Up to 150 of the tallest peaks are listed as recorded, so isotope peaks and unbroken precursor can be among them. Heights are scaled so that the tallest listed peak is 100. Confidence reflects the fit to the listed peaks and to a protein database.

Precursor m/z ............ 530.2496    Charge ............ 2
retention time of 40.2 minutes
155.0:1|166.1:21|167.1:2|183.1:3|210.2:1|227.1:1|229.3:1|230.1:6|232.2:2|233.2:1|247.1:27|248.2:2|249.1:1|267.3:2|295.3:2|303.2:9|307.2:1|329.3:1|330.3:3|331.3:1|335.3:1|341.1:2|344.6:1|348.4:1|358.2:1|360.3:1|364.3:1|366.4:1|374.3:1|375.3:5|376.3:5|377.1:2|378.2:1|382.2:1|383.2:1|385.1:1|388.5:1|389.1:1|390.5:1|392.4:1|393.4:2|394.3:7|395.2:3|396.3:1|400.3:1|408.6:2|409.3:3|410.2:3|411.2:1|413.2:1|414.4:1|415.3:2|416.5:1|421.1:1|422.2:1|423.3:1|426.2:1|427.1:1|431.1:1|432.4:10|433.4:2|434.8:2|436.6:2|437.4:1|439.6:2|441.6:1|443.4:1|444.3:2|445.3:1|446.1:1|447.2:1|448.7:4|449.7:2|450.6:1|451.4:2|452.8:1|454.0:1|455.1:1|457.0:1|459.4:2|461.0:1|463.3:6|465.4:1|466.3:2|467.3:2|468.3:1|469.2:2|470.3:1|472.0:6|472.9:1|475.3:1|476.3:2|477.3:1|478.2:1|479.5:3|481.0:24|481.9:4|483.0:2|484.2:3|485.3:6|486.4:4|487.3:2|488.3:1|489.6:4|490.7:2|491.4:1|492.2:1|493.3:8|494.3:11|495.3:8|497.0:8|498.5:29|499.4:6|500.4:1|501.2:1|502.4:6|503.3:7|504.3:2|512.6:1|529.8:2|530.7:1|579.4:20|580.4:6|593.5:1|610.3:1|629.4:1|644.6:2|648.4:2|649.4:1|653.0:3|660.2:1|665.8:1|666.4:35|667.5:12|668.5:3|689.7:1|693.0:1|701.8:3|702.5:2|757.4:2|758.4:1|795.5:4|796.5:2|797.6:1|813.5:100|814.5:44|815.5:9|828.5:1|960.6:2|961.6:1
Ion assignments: 303.2 = y3 +AGR; 432.4 = y4 +E; 579.4 = y5 +F; 666.4 = y6 +S; 813.5 = y7 +F; 960.6 = y8 +M(ox); 481.0 = y8++; 247.1 = b2 +VM(ox); 394.3 = b3 +F; 795.5 = y7-H2O; 463.3 = b4-H2O; 433.4 = y4 iso1; 580.4 = y5 iso1; 667.5 = y6 iso1; 796.5 = y7-H2O iso1; 814.5 = y7 iso1; 961.6 = y8 iso1
Likeliest peptide: VM(ox)FSFEAGR
Match confidence: 99%
Molecular formula: C47H70N12O14S
Calculated monoisotopic mass: 1058.4855 Da
Mass error: -0.8 ppm
Share of listed intensity explained: 49%
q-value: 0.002
Protein: Docking protein 1 (DOK1, Q99704)
Neutral mass: 1058.485 Da

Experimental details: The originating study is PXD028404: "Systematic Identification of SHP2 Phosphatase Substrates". Sample from Homo sapiens. The enzyme used for digestion was trypsin. Run on LTQ Orbitrap Velos, fragmented with CID. Fragments were measured at unit resolution, so match them within 0.5 m/z.